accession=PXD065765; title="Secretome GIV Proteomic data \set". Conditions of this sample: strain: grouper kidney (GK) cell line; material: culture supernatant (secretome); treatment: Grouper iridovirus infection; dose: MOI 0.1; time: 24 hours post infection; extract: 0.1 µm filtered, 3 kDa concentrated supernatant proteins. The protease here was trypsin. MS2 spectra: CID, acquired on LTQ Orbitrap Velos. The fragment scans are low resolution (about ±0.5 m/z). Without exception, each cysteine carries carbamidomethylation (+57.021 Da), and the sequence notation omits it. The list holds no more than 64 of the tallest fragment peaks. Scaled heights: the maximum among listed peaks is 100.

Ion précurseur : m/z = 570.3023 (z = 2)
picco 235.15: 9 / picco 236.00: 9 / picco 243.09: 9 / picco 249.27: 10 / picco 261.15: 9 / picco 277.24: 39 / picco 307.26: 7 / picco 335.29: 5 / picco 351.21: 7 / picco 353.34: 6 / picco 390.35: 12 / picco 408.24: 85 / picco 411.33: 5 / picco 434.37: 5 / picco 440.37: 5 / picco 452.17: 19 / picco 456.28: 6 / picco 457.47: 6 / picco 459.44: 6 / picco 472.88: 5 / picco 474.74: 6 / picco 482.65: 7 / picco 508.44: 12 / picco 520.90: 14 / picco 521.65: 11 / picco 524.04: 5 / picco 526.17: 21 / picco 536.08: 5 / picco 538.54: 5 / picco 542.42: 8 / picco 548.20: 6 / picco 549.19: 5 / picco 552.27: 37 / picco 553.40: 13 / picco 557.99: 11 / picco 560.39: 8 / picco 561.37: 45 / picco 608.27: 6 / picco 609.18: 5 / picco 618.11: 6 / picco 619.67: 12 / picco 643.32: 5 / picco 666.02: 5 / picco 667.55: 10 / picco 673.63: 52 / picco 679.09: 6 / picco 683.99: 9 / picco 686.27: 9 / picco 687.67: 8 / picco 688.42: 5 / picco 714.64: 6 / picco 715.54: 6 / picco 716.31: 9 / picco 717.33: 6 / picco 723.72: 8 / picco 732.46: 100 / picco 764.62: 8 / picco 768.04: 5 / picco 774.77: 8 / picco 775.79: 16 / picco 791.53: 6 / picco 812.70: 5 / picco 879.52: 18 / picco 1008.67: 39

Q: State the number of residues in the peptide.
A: 9 residues long.

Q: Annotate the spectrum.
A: y2-H2O at 243.09, y2 at 261.15, y3-H2O at 390.35, y3 at 408.24, b4 at 456.28, parent-H2O²⁺ at 561.37, b6 at 732.46, b7 at 879.52, b8 at 1008.67

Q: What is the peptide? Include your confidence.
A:
- VLDQYIFEL [99%]